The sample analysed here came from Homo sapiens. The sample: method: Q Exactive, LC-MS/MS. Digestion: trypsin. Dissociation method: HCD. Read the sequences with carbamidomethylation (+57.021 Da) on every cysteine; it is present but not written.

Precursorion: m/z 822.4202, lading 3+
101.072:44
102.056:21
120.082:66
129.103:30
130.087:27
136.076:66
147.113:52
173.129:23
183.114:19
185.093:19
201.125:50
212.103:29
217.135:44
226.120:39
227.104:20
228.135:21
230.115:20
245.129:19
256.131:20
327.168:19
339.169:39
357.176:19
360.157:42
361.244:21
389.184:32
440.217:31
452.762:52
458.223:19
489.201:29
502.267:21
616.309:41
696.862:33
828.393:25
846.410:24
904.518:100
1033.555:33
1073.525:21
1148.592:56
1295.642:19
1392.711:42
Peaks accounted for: immonium Q = 101.072; a1 = 102.056; immonium F = 120.082; y1-H2O = 129.103; y1-NH3 = 130.087; immonium Y = 136.076; y1 = 147.113; a2 = 201.125; int. NP = 212.103; int. PF-CO = 217.135; int. PQ = 226.120; int. EP = 227.104; int. VQ = 228.135; int. QT = 230.115; int. PF = 245.129; int. QTP = 327.168; b3-H2O = 339.169; b3 = 357.176; int. PFD = 360.157; y3 = 361.244; int. PQY = 389.184; b4-H2O = 440.217; y8^2 = 452.762; b4 = 458.223; int. PFDE = 489.201; int. PQYL = 502.267; int. PQYLN = 616.309; y12^2 = 696.862; b7-H2O = 828.393; b7 = 846.410; y8 = 904.518; y9 = 1033.555; b9 = 1073.525; y10 = 1148.592; y11 = 1295.642; y12 = 1392.711
Ranking: {"EVQTPQYLNPFDEPEAFVTIK": "near certain"}
PTMs: none | Elemental formula: C114H169N25O36 | Share of listed intensity explained: 94% | Protein: EH domain-binding protein 1 (EHBP1, Q8NDI1) | Taxon: Homo sapiens | Neutral mass: 2464.239 Da | Order not shown by the fragments: E1-Q3, P5-Y7, L8-N9, P14-V18, T19-I20